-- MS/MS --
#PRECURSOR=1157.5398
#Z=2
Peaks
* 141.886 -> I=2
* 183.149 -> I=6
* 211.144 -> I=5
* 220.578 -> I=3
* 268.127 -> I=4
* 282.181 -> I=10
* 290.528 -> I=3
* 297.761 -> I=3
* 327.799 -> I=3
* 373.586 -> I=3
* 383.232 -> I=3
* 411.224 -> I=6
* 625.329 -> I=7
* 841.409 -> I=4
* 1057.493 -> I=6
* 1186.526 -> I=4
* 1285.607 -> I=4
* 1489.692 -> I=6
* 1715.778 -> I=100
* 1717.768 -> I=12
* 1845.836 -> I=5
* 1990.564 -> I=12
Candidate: TSPLAEPEGFVESETDYSSIR, 90%
Mods: none; Monoisotopic mass: 2313.0649 Da; Precursor mass error: +0.1 ppm; Cleavages seen: 7 of 20; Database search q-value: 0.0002; Protein match: GTP-binding protein 1 (LOC113504522, A0A7E5WPH0); Position in protein: 11-31; Taxon: Trichoplusia ni; Measured neutral mass: 2313.065 Da; Residues the ladder does not order: T1-E6, P7-E8, G9-F10, S13-E14, T15-D16, Y17-R21
Fragment ions: y5 625.33, y7 841.41, y9 1057.49, y10 1186.53, y11 1285.61, y13 1489.69, y15 1715.78, b3-H2O 268.13, internal-PL-CO 183.15, internal-PL 211.14, internal-PLA 282.18, internal-PLAE 411.22

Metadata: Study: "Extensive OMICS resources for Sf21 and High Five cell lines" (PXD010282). Organisms in this study: Spodoptera frugiperda and Trichoplusia ni. Experimental condition: strain: High Five; material: cells; extract: tryptic peptides, high pH reversed-phase prefractionated; method: MaxQuant Andromeda peak list, HCD FTMS. Digestion enzyme: trypsin. The software merged each recognised isotope cluster into one peak at charge 1.